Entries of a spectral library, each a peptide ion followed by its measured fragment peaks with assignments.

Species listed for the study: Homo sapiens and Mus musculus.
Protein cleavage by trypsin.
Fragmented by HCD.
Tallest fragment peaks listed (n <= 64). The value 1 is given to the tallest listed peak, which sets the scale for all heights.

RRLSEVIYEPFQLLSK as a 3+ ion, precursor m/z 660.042
110.071: 0.276; 120.081: 1.000 (Imm-F); 129.066: 0.124; 129.102: 0.642 (y(1)-H2O); 130.086: 0.354 (y(1)-NH3); 131.081: 0.160; 136.076: 0.340 (Imm-Y); 147.113: 0.520 (y(1)); 159.077: 0.180; 159.092: 0.211;
175.088: 0.146; 175.119: 0.250; 191.118: 0.192; 219.113: 0.144; 227.101: 0.159 (internal EP); 234.145: 0.516 (y(2)); 242.150: 0.141 (internal QL); 260.197: 0.193; 272.176: 0.143; 321.687: 0.178 (b(5)++);
347.230: 0.177 (y(3)); 427.764: 0.161 (b(7)++); 509.292: 0.117 (b(8)++); 533.304: 0.213; 545.293: 0.124; 573.817: 0.990 (b(9)++); 603.313: 0.175; 618.349: 0.125; 622.346: 0.131 (b(10)++); 632.353: 0.148;
645.321: 0.134; 654.372: 0.171 (p-NH3+++); 689.350: 0.197; 694.377: 0.132; 695.875: 0.403 (b(11)++); 727.715: 0.210; 745.916: 0.158; 749.375: 0.131; 750.396: 0.118; 756.725: 0.333;
759.906: 0.851 (b(12)++); 778.466: 0.189; 787.901: 0.224; 788.406: 0.276; 794.418: 0.203; 802.452: 0.307; 816.450: 0.588 (b(13)++); 832.484: 0.286 (y(7)); 833.501: 0.117; 836.412: 0.125;
844.894: 0.285; 845.405: 0.553; 858.995: 0.156; 863.445: 0.184; 872.992: 0.283 (b(14)++); 879.992: 0.183; 900.925: 0.157; 901.430: 0.195; 909.942: 0.177; 910.430: 0.162;
915.491: 0.122; 916.505: 0.131 (b(15)++); 952.952: 0.116; 1124.584: 0.120
Chance of being right: 0.99

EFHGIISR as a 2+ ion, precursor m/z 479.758
110.061: 0.035; 110.071: 0.781 (Imm-H); 112.087: 0.039 (Imm-R-NH3); 115.086: 0.031; 116.070: 0.030; 120.081: 0.110 (Imm-F); 127.050: 0.027; 127.087: 0.037; 129.066: 0.029; 129.102: 0.267;
129.114: 0.025 (Imm-R); 130.086: 0.084; 136.076: 0.089; 141.066: 0.023; 141.103: 0.023; 147.113: 0.107; 157.097: 0.038; 158.093: 0.029 (y(1)-NH3); 171.113: 0.031 (internal GI); 173.092: 0.025;
175.119: 0.182 (y(1)); 185.165: 0.056; 195.090: 0.078 (internal HG); 197.127: 0.029; 200.139: 0.039; 217.133: 0.024; 231.113: 0.073; 244.167: 0.022; 245.125: 0.060 (y(2)-NH3); 249.123: 0.179 (a(2));
259.109: 0.020 (b(2)-H2O); 262.151: 0.059 (y(2)); 285.135: 0.056 (internal FH); 308.172: 0.042 (internal HGI); 313.126: 0.020; 332.699: 0.023 (y(6)-H2O++); 341.703: 0.934 (y(6)++); 352.177: 0.022; 358.209: 0.025 (y(3)-NH3); 368.172: 0.046;
375.235: 0.150 (y(3)); 396.165: 0.159 (b(3)-H2O); 397.720: 0.091; 414.176: 0.124 (b(3)); 415.241: 0.112 (y(7)++); 453.189: 0.073 (b(4)-H2O); 461.745: 0.030; 462.230: 0.022; 470.229: 0.031; 470.753: 0.389 (p-H2O++);
471.262: 0.076; 488.320: 0.127 (y(4)); 527.330: 0.031 (y(5)-H2O); 538.268: 0.029; 545.232: 0.035; 545.340: 1.000 (y(5)); 566.274: 0.032 (b(5)-H2O); 586.296: 0.026; 682.399: 0.295 (y(6)); 713.343: 0.023;
716.373: 0.028; 730.410: 0.026; 782.373: 0.020; 803.397: 0.021
Chance of being right: 0.99